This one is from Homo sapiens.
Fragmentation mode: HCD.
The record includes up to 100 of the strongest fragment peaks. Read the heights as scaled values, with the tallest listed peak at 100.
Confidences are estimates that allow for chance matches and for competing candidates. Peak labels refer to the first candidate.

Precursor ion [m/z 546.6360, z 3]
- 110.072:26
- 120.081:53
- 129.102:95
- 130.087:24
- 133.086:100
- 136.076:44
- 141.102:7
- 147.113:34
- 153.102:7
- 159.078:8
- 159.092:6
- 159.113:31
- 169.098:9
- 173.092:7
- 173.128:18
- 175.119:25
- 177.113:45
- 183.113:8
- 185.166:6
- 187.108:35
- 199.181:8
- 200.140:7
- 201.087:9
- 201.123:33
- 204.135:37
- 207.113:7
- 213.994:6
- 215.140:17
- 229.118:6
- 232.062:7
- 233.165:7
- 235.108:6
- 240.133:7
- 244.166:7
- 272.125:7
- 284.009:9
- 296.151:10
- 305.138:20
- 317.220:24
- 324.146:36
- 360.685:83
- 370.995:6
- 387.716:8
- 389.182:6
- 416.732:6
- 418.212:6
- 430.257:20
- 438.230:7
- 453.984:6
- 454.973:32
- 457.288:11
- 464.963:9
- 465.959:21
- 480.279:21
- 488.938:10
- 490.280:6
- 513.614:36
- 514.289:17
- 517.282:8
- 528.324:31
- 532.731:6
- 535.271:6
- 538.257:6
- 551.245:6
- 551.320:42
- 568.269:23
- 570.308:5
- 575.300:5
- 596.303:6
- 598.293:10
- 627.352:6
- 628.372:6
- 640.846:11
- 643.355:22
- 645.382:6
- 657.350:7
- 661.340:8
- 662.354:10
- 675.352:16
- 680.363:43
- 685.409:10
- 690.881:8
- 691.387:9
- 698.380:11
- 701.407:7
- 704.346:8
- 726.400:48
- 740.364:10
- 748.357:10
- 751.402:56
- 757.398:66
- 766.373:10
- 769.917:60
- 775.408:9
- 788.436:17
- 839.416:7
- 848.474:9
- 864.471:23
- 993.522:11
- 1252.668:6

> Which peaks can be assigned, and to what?
129.102 → a1
757.398 → b6-NH3
751.402 → y7
136.076 → imm. Y
680.363 → y6
551.320 → y5
204.135 → y2
187.108 → y2-NH3
147.113 → y1
159.113 → y3 2+
317.220 → y3
130.087 → y1-NH3
864.471 → y8
480.279 → y4
993.522 → y9
662.354 → y6-H2O
691.387 → y12 2+ iso1
661.340 → b11 2+
517.282 → b4
387.716 → b6 2+
690.881 → y12 2+
240.133 → b2-H2O
272.125 → int AEA
645.382 → b5
627.352 → b5-H2O
1252.668 → y11

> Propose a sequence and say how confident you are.
(carb)-LTKMKEIAEAYLGK
Certainty: 99%

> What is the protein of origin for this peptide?
Heat shock cognate 71 kDa protein (HSPA8, P11142), residues 124 to 137.

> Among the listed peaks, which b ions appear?
b4, b5, b6 and b11.